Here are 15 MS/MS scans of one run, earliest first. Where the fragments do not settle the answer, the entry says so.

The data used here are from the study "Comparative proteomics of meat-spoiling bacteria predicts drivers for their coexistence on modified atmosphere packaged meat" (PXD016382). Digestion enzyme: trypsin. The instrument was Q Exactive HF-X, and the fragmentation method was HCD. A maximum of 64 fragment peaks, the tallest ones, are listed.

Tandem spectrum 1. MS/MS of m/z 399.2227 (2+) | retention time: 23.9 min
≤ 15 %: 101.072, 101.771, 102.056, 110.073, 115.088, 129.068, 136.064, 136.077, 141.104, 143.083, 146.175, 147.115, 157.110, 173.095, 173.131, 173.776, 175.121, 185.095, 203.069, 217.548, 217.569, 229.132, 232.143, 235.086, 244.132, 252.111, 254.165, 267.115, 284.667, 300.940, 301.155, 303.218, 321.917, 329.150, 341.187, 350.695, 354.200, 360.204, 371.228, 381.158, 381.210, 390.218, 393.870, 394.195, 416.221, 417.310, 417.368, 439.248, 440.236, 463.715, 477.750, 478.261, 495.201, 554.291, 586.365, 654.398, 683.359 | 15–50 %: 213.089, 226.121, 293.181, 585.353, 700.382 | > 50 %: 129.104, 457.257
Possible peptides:
1. PDKPQGR 99%
Calculated monoisotopic mass: 796.4192 Da
Cleavages seen: 6 of 6
Observed mass: 796.431 Da
Peaks accounted for:
m/z 175.121: y1
m/z 232.143: y2
m/z 360.204: y3
m/z 457.257: y4
m/z 229.132: y4++
m/z 585.353: y5
m/z 293.181: y5++
m/z 700.382: y6
m/z 350.695: y6++
m/z 213.089: b2
m/z 341.187: b3
m/z 157.110: y1-H2O
m/z 439.248: y4-H2O
m/z 284.667: y5-NH3++
m/z 683.359: y6-NH3
m/z 185.095: a2
m/z 390.218: parent-H2O++
m/z 226.121: internal-PQ
m/z 244.132: internal-DK
m/z 101.072: imm(Q)

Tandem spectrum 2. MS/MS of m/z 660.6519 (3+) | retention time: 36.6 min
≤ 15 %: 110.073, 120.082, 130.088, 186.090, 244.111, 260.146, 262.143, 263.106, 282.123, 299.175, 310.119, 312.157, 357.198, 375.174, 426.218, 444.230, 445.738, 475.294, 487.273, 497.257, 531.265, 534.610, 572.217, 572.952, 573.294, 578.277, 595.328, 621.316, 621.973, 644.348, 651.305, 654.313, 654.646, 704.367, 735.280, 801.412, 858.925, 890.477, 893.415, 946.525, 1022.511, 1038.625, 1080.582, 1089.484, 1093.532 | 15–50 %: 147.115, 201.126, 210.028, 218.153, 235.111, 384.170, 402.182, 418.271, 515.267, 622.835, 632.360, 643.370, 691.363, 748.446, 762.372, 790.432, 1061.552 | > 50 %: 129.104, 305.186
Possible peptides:
1. DFDGHYPSGLKDNEVSAK as its M+1 isotope 99%
Calculated monoisotopic mass: 1977.9068 Da
Cleavages seen: 10 of 17
Observed mass: 1978.934 Da (M+1 peak)
Peaks accounted for:
m/z 147.115: y1
m/z 218.153: y2
m/z 305.186: y3
m/z 762.372: y7
m/z 445.738: y8++
m/z 622.835: y12++
m/z 704.367: y13++
m/z 801.412: y15++
m/z 534.610: y15+++
m/z 858.925: y16++
m/z 572.952: y16+++
m/z 621.973: y17+++
m/z 263.106: b2
m/z 572.217: b5
m/z 735.280: b6
m/z 1089.484: b10
m/z 129.104: y1-H2O
m/z 130.088: y1-NH3
m/z 201.126: y2-NH3
m/z 235.111: a2
m/z 654.313: parent-H2O+++
m/z 654.646: parent-NH3+++
m/z 310.119: internal-DGH
m/z 110.073: imm(H)
m/z 120.082: imm(F)

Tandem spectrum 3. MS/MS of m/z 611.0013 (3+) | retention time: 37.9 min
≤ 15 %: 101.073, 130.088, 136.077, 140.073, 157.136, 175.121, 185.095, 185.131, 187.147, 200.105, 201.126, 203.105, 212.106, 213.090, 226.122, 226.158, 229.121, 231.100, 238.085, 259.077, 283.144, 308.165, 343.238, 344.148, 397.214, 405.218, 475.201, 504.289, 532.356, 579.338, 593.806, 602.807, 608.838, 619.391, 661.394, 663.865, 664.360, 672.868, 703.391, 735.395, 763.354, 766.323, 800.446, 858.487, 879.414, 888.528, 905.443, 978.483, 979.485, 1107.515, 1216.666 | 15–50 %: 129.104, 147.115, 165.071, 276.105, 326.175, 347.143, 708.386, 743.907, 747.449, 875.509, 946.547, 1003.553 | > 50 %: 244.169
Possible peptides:
1. ETIAAQNVDVQEGLSKK as its M+1 isotope 99%
Calculated monoisotopic mass: 1828.9531 Da
Cleavages seen: 10 of 16
Observed mass: 1829.982 Da (M+1 peak)
Peaks accounted for:
m/z 147.115: y1
m/z 532.356: y5
m/z 661.394: y6
m/z 888.528: y8
m/z 1003.553: y9
m/z 1216.666: y11
m/z 608.838: y11++
m/z 672.868: y12++
m/z 708.386: y13++
m/z 743.907: y14++
m/z 800.446: y15++
m/z 231.100: b2
m/z 129.104: y1-H2O
m/z 130.088: y1-NH3
m/z 663.865: y12-H2O++
m/z 664.360: y12-NH3++
m/z 735.395: y14-NH3++
m/z 213.090: b2-H2O
m/z 326.175: b3-H2O
m/z 397.214: b4-H2O
m/z 203.105: a2
m/z 101.073: imm(Q)

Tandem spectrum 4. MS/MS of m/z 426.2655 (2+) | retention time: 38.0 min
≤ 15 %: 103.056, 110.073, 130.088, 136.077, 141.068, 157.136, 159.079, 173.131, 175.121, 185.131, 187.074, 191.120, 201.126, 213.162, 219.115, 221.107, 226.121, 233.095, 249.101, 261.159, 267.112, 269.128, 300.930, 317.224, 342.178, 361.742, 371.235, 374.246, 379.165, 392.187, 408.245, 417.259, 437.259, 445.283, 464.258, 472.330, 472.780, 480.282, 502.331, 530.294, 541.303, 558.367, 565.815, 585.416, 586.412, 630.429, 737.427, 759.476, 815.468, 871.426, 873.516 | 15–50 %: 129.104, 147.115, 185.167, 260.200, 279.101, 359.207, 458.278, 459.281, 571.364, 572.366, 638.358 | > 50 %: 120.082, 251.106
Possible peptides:
1. IVSAYGLK as its M+1 isotope 90%
Calculated monoisotopic mass: 849.4960 Da
Cleavages seen: 6 of 7
Observed mass: 850.516 Da (M+1 peak)
Peaks accounted for:
m/z 147.115: y1
m/z 260.200: y2
m/z 317.224: y3
m/z 638.358: y6
m/z 737.427: y7
m/z 213.162: b2
m/z 371.235: b4
m/z 129.104: y1-H2O
m/z 130.088: y1-NH3
m/z 185.167: a2
m/z 136.077: imm(Y)

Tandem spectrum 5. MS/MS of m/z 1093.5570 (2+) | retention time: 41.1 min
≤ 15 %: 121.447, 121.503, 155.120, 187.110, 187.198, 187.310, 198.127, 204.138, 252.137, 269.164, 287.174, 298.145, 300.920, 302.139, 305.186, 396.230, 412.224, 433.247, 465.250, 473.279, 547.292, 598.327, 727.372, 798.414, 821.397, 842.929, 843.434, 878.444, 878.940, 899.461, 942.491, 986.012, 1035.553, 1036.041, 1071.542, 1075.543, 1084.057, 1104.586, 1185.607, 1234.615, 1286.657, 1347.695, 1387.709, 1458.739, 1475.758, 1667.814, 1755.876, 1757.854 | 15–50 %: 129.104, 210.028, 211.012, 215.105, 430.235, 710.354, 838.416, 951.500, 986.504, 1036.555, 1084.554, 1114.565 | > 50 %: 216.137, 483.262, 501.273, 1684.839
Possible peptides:
1. DVSKAPEATTAYLQYNQTGK as its M+1 isotope 99%
Calculated monoisotopic mass: 2184.0699 Da
Cleavages seen: 18 of 19
Observed mass: 2185.099 Da (M+1 peak)
Peaks accounted for:
m/z 204.138: y2
m/z 305.186: y3
m/z 433.247: y4
m/z 547.292: y5
m/z 710.354: y6
m/z 838.416: y7
m/z 951.500: y8
m/z 1114.565: y9
m/z 1185.607: y10
m/z 1286.657: y11
m/z 1387.709: y12
m/z 1458.739: y13
m/z 1684.839: y15
m/z 842.929: y15++
m/z 1755.876: y16
m/z 878.444: y16++
m/z 942.491: y17++
m/z 986.012: y18++
m/z 1035.553: y19++
m/z 215.105: b2
m/z 302.139: b3
m/z 430.235: b4
m/z 501.273: b5
m/z 598.327: b6
m/z 727.372: b7
m/z 798.414: b8
m/z 899.461: b9
m/z 1071.542: b11
m/z 1234.615: b12
m/z 1347.695: b13
m/z 1475.758: b14
m/z 129.104: y1-H2O
m/z 287.174: y3-H2O
m/z 821.397: y7-NH3
m/z 1667.814: y15-NH3
m/z 412.224: b4-H2O
m/z 483.262: b5-H2O
m/z 187.110: a2
m/z 473.279: a5
m/z 1084.057: parent-H2O++
m/z 1084.554: parent-NH3++
m/z 198.127: internal-SK-H2O
m/z 216.137: internal-SK
m/z 298.145: internal-APE
m/z 843.434: y15++ isotope
m/z 878.940: y16++ isotope

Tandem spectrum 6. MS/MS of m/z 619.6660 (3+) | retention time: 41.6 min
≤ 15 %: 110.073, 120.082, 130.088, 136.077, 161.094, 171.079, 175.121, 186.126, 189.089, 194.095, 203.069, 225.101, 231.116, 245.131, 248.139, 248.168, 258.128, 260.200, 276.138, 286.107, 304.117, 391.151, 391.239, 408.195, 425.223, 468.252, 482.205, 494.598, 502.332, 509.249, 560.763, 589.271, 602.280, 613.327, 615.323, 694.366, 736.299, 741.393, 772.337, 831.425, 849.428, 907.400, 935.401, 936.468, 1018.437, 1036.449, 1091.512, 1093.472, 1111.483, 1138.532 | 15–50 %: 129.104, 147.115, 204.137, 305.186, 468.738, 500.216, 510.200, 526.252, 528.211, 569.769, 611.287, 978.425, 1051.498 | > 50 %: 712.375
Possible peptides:
1. QFVPENTVQHVDTITK as its M+1 isotope 30%
Observed mass: 1855.976 Da (M+1 peak)
Peaks accounted for:
m/z 147.115: y1
m/z 741.393: y13++
m/z 276.138: b2
m/z 129.104: y1-H2O
m/z 130.088: y1-NH3
m/z 258.128: b2-H2O
m/z 248.139: a2
m/z 613.327: parent-H2O+++
m/z 110.073: imm(H)
m/z 120.082: imm(F)

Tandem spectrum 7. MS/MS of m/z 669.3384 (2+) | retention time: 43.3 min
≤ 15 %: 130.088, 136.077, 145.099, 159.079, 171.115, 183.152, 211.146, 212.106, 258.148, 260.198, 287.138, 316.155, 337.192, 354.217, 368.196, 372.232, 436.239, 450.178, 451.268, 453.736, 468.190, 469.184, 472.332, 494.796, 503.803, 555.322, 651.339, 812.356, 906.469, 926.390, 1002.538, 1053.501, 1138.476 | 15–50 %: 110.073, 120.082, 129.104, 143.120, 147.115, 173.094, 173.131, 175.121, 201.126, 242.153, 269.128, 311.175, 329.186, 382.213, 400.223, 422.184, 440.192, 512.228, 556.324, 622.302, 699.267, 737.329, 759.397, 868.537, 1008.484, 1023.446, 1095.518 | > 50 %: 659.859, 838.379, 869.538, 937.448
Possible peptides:
1. AGLSAVTDGEFNR as its M+1 isotope 99%
Calculated monoisotopic mass: 1335.6419 Da
Cleavages seen: 8 of 12
Observed mass: 1336.662 Da (M+1 peak)
Peaks accounted for:
m/z 175.121: y1
m/z 436.239: y3
m/z 622.302: y5
m/z 737.329: y6
m/z 838.379: y7
m/z 937.448: y8
m/z 1008.484: y9
m/z 1095.518: y10
m/z 242.153: b3
m/z 329.186: b4
m/z 400.223: b5
m/z 311.175: b4-H2O
m/z 382.213: b5-H2O
m/z 372.232: a5
m/z 258.148: internal-GLS
m/z 316.155: internal-VTD
m/z 120.082: imm(F)

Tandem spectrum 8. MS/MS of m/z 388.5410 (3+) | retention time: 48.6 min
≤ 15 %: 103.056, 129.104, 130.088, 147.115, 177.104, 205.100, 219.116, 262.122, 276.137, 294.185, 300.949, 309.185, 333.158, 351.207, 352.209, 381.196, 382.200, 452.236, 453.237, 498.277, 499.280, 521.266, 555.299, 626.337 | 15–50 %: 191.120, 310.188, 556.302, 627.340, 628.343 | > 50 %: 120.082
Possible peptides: not identified
Observed mass: 1162.601 Da

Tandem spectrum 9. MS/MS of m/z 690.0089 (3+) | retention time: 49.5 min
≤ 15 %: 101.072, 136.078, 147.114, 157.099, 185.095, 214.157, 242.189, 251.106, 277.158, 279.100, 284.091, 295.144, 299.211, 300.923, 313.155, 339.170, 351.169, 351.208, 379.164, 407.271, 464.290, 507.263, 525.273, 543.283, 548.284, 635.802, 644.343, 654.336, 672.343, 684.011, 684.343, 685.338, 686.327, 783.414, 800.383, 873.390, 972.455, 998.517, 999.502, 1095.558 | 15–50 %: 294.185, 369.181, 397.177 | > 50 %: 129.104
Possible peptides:
1. DYIESHGAVPSQVGFEGFK as its M+1 isotope 90%
Calculated monoisotopic mass: 2065.9745 Da
Cleavages seen: 8 of 18
Observed mass: 2067.005 Da (M+1 peak)
Peaks accounted for:
m/z 147.114: y1
m/z 294.185: y2
m/z 351.208: y3
m/z 684.343: y6
m/z 783.414: y7
m/z 1095.558: y10
m/z 548.284: y10++
m/z 279.100: b2
m/z 873.390: b8
m/z 972.455: b9
m/z 129.104: y1-H2O
m/z 277.158: y2-NH3
m/z 251.106: a2
m/z 295.144: internal-PSQ-H2O
m/z 313.155: internal-PSQ
m/z 101.072: imm(Q)
m/z 136.078: imm(Y)

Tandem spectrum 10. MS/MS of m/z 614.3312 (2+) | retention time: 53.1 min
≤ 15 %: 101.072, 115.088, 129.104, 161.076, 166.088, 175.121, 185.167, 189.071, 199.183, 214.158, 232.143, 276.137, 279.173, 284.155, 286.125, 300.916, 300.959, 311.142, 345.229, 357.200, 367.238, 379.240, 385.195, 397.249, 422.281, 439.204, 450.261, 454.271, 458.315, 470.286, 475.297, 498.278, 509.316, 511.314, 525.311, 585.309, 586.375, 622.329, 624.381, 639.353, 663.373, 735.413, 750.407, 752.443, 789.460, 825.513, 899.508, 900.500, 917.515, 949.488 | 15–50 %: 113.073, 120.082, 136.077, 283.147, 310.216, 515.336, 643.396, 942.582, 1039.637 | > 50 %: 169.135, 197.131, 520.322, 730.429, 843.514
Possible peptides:
1. YFQADKPVIF 65%
Observed mass: 1226.648 Da
Peaks accounted for:
m/z 166.088: y1
m/z 279.173: y2
m/z 475.297: y4
m/z 789.460: y7
m/z 917.515: y8
m/z 311.142: b2
m/z 439.204: b3
m/z 949.488: b8
m/z 899.508: y8-H2O
m/z 900.500: y8-NH3
m/z 450.261: y8-H2O++
m/z 283.147: a2
m/z 101.072: imm(Q)
m/z 120.082: imm(F)
m/z 136.077: imm(Y)

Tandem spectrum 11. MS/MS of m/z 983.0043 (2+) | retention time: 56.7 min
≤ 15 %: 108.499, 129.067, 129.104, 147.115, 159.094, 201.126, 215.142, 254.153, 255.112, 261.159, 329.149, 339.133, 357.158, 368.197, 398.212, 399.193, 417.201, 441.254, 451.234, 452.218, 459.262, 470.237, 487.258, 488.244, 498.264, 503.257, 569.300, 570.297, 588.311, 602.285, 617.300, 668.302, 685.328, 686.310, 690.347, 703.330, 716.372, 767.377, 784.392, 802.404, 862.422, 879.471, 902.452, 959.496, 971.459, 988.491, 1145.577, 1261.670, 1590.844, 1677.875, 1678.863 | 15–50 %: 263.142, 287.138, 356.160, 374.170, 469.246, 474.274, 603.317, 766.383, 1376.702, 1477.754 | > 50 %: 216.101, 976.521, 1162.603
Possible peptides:
1. TNASITDVWPLYENVNK as its M+1 isotope 99%
Calculated monoisotopic mass: 1962.9687 Da
Cleavages seen: 14 of 16
Observed mass: 1963.994 Da (M+1 peak)
Peaks accounted for:
m/z 147.115: y1
m/z 261.159: y2
m/z 474.274: y4
m/z 603.317: y5
m/z 766.383: y6
m/z 879.471: y7
m/z 976.521: y8
m/z 1162.603: y9
m/z 1261.670: y10
m/z 1376.702: y11
m/z 1477.754: y12
m/z 1590.844: y13
m/z 1677.875: y14
m/z 216.101: b2
m/z 287.138: b3
m/z 374.170: b4
m/z 487.258: b5
m/z 588.311: b6
m/z 703.330: b7
m/z 802.404: b8
m/z 988.491: b9
m/z 129.104: y1-H2O
m/z 959.496: y8-NH3
m/z 1145.577: y9-NH3
m/z 356.160: b4-H2O
m/z 469.246: b5-H2O
m/z 570.297: b6-H2O
m/z 685.328: b7-H2O
m/z 686.310: b7-NH3
m/z 784.392: b8-H2O
m/z 971.459: b9-NH3
m/z 459.262: a5
m/z 201.126: internal-SI
m/z 215.142: internal-IT
m/z 417.201: internal-SITD
m/z 503.257: internal-PLYE
m/z 617.300: internal-PLYEN
m/z 716.372: internal-PLYENV
m/z 159.094: imm(W)

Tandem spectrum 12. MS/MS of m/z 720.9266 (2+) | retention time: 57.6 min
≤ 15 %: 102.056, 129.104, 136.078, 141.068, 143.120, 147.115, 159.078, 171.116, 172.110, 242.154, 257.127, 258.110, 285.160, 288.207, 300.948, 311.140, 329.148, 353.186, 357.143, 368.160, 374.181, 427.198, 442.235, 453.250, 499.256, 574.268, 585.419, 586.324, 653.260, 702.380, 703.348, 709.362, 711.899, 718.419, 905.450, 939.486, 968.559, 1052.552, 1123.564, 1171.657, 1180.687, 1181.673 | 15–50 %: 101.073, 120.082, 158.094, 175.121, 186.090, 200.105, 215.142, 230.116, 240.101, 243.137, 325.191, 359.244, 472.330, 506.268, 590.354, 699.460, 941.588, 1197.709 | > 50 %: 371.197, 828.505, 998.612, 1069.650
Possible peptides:
1. IEQAGIENILALR as its M+1 isotope 99%
Calculated monoisotopic mass: 1438.8144 Da
Cleavages seen: 11 of 12
Observed mass: 1439.839 Da (M+1 peak)
Peaks accounted for:
m/z 175.121: y1
m/z 288.207: y2
m/z 359.244: y3
m/z 472.330: y4
m/z 585.419: y5
m/z 699.460: y6
m/z 828.505: y7
m/z 941.588: y8
m/z 998.612: y9
m/z 1069.650: y10
m/z 1197.709: y11
m/z 243.137: b2
m/z 371.197: b3
m/z 442.235: b4
m/z 499.256: b5
m/z 158.094: y1-NH3
m/z 1180.687: y11-NH3
m/z 590.354: y11-H2O++
m/z 353.186: b3-H2O
m/z 215.142: a2
m/z 143.120: internal-GI-CO
m/z 171.116: internal-GI
m/z 172.110: internal-QA-CO
m/z 200.105: internal-QA
m/z 230.116: internal-EQ-CO
m/z 240.101: internal-EQ-H2O
m/z 242.154: internal-AGI
m/z 257.127: internal-QAG
m/z 258.110: internal-EQ
m/z 311.140: internal-EQA-H2O
m/z 329.148: internal-EQA
m/z 101.073: imm(Q)
m/z 102.056: imm(E)

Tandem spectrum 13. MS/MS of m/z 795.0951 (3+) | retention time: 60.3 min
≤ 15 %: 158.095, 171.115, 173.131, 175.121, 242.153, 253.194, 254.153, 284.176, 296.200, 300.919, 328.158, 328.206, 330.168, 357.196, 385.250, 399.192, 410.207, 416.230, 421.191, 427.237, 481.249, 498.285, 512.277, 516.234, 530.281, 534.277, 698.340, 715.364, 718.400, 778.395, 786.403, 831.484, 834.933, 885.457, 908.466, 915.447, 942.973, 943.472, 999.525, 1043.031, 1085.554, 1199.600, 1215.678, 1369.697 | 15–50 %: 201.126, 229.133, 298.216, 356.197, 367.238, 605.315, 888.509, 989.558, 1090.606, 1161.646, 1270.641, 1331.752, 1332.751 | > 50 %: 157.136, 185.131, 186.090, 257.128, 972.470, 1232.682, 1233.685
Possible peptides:
1. ALLSLDTIDAVANIGEAGNM(ox)LHK as its M+1 isotope 99%
Calculated monoisotopic mass: 2381.2261 Da
Cleavages seen: 16 of 22
Observed mass: 2382.263 Da (M+1 peak)
Peaks accounted for:
m/z 284.176: y2
m/z 715.364: y6
m/z 786.403: y7
m/z 915.447: y8
m/z 972.470: y9
m/z 1085.554: y10
m/z 1199.600: y11
m/z 1270.641: y12
m/z 1369.697: y13
m/z 778.395: y15++
m/z 834.933: y16++
m/z 885.457: y17++
m/z 942.973: y18++
m/z 1043.031: y20++
m/z 185.131: b2
m/z 298.216: b3
m/z 385.250: b4
m/z 698.340: y6-NH3
m/z 908.466: y9-CH4SO
m/z 534.277: y10-H2O++
m/z 367.238: b4-H2O
m/z 157.136: a2
m/z 242.153: internal-AVA
m/z 330.168: internal-LDT
m/z 356.197: internal-AVAN
m/z 943.472: y18++ isotope

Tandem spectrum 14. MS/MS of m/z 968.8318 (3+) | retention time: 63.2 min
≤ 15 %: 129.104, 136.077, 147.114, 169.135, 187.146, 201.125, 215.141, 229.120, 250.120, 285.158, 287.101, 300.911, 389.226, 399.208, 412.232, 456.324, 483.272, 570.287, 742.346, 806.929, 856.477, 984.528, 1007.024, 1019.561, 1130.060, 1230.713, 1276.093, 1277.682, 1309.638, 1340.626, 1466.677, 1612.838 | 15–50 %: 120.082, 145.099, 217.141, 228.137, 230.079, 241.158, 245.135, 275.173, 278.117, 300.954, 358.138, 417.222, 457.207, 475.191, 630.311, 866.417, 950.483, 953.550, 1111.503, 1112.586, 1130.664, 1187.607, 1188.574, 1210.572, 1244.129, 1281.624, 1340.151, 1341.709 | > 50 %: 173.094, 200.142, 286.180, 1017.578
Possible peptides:
1. TAIMIDDMIDTAGTITQGAQLIM(ox)AHGAK as its M+1 isotope 99%
Calculated monoisotopic mass: 2902.4239 Da
Cleavages seen: 16 of 27
Observed mass: 2903.474 Da (M+1 peak)
Peaks accounted for:
m/z 147.114: y1
m/z 275.173: y3
m/z 412.232: y4
m/z 483.272: y5
m/z 630.311: y6
m/z 856.477: y8
m/z 984.528: y9
m/z 1112.586: y11
m/z 1341.709: y13
m/z 1612.838: y16
m/z 806.929: y16++
m/z 950.483: y19++
m/z 1007.024: y20++
m/z 1130.060: y22++
m/z 1244.129: y24++
m/z 1309.638: y25++
m/z 173.094: b2
m/z 286.180: b3
m/z 417.222: b4
m/z 129.104: y1-H2O
m/z 200.142: y2-H2O
m/z 201.125: y2-NH3
m/z 399.208: b4-H2O
m/z 742.346: b7-H2O
m/z 145.099: a2
m/z 389.226: a4
m/z 187.146: internal-TI-CO
m/z 215.141: internal-TI
m/z 217.141: internal-IM-CO
m/z 229.120: internal-ID
m/z 245.135: internal-IM
m/z 475.191: internal-MIDD

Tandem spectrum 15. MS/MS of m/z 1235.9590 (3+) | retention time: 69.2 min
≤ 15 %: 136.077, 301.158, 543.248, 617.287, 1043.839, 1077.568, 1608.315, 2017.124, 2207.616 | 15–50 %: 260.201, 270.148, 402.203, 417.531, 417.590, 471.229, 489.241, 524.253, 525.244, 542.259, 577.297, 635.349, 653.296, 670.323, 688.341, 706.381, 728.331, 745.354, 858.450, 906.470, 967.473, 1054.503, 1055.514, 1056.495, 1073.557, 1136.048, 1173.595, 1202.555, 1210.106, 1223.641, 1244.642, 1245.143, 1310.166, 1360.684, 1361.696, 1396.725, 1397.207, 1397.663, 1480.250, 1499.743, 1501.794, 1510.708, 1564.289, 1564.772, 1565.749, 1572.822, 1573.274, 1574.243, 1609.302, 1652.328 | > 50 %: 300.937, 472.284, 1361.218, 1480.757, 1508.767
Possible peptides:
1. TSVNSAQGPAATMAASDQLSGALTHLFAVAEAYPDLK as its M+2 isotope 90%
Calculated monoisotopic mass: 3702.8199 Da
Cleavages seen: 15 of 36
Observed mass: 3704.855 Da (M+2 peak)
Peaks accounted for:
m/z 260.201: y2
m/z 472.284: y4
m/z 635.349: y5
m/z 706.381: y6
m/z 906.470: y8
m/z 1223.641: y11
m/z 1173.595: y22++
m/z 1244.642: y24++
m/z 1310.166: y25++
m/z 1360.684: y26++
m/z 1480.250: y29++
m/z 1508.767: y30++
m/z 1572.822: y31++
m/z 1608.315: y32++
m/z 402.203: b4
m/z 489.241: b5
m/z 688.341: b7
m/z 745.354: b8
m/z 1499.743: b31++
m/z 1564.289: y31-NH3++
m/z 270.148: b3-H2O
m/z 471.229: b5-H2O
m/z 542.259: b6-H2O
m/z 543.248: b6-NH3
m/z 670.323: b7-H2O
m/z 728.331: b8-NH3
m/z 967.473: b11-NH3
m/z 136.077: imm(Y)
m/z 1245.143: y24++ isotope
m/z 1480.757: y29++ isotope